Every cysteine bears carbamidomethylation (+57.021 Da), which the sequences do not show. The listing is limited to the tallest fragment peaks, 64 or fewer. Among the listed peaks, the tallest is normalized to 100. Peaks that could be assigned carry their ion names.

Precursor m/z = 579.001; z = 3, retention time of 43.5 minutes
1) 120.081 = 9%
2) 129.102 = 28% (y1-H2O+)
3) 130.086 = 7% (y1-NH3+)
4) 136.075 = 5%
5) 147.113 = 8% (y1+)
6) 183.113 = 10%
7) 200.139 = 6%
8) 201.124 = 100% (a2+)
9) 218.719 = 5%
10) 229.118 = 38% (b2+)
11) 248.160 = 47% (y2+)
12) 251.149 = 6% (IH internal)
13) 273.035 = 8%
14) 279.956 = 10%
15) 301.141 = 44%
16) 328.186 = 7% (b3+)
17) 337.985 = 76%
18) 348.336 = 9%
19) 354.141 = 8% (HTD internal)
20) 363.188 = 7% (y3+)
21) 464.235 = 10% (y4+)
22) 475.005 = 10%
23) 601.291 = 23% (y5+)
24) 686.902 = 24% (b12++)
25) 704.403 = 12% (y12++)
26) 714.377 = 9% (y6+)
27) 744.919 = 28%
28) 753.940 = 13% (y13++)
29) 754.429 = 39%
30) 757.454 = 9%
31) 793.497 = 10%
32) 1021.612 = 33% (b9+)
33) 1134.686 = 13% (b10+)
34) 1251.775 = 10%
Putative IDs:
1. DLVVRVPLEIHTDTK (confidence 99%)
Modifications: none
Theoretical neutral mass: 1733.9676 Da
Share of listed intensity explained: 58%
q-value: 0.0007
Source protein: Uncharacterized protein C17orf78 homolog (Gm11437, Q5QR91)
Location: 44-58
Organism: Mus musculus
Measured neutral mass: 1733.981 Da
Residues whose order the peaks leave open: D1-L2, V4-E9

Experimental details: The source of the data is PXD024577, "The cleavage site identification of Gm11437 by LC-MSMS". The specimen is from Mus musculus. Experimental condition: strain: Sf9 cells; material: purified protein from culture medium (gel band); genotype: expression of mouse Gm11437-FLAG-His; extract: in-gel digestion. enzyme=trypsin. The instrument was Q Exactive.